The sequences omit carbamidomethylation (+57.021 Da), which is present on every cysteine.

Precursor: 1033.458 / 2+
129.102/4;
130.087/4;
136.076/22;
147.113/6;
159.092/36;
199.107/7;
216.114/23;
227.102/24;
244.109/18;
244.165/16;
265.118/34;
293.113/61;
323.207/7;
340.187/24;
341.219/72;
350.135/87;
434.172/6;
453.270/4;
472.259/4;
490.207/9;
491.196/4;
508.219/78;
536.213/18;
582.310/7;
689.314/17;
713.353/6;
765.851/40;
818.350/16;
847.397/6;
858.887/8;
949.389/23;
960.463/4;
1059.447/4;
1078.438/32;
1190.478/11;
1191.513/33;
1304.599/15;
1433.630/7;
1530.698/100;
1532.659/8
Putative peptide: YEGWPELLEMEGCMPPK, probability 99%
Elemental formula: C92H136N20O28S3
Bonds covered: 14 of 16
Neutral mass: 2064.901 Da
Fragment matches:
y(1) 147.113
y(2) 244.165
y(3) 341.219
y(4) 472.259
y(6) 689.314
y(7) 818.350
y(8) 949.389
y(9) 1078.438
y(10) 1191.513
y(11) 1304.599
y(12) 1433.630
y(13) 1530.698
y(13)^2 765.851
y(14)^2 858.887
b(2) 293.113
b(3) 350.135
b(4) 536.213
y(1)-H2O 129.102
y(1)-NH3 130.087
y(3)-H2O 323.207
a(2) 265.118
a(4) 508.219
internal PE-CO 199.107
internal GW-CO 216.114
internal PE 227.102
internal GW 244.109
internal PEL 340.187
internal PELL 453.270
internal PELLE 582.310
internal PELLEM 713.353
Imm-Y 136.076
Imm-W 159.092

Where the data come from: The material is from Homo sapiens. The digesting enzyme was trypsin. Dissociation method: HCD.